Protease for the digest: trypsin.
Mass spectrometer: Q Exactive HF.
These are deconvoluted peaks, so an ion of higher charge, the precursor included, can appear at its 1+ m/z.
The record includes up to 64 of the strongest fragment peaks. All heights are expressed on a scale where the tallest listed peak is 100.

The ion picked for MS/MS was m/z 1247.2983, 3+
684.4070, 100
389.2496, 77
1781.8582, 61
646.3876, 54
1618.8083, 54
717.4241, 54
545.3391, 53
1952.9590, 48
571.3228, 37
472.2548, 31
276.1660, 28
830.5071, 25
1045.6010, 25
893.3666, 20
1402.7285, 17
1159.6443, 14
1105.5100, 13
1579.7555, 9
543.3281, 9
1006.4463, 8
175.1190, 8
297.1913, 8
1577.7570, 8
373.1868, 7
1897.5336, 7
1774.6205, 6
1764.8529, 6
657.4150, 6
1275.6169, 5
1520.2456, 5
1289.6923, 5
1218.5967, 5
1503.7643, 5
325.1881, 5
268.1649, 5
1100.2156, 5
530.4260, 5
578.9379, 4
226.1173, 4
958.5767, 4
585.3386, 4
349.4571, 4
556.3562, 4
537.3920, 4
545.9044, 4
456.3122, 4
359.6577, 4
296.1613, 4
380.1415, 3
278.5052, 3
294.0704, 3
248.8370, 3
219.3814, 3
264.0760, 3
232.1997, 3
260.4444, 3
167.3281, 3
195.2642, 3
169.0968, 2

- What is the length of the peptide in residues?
  Length: 36 residues.

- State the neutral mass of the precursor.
  Using (m/z − 1.00728) × 3, the mass is 3738.873 Da.

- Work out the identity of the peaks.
  b7: 684.4070
y3: 389.2496
y16: 1781.8582
y6: 646.3876
y15: 1618.8083
y7: 717.4241
y5: 545.3391
b6: 571.3228
b5: 472.2548
y2: 276.1660
y8: 830.5071
y10: 1045.6010
y13: 1402.7285
y11: 1159.6443
a6: 543.3281
y1: 175.1190
b4: 373.1868
y16-NH3: 1764.8529
y14: 1503.7643
int(GPAV): 325.1881
int(PAV): 268.1649
int(GPA): 226.1173
int(YDT): 380.1415
int(PA): 169.0968

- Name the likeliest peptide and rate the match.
  FGPAVVLPSNSFTSGDIVGLYDTNENSQLATGVLTR [almost certain, 99%]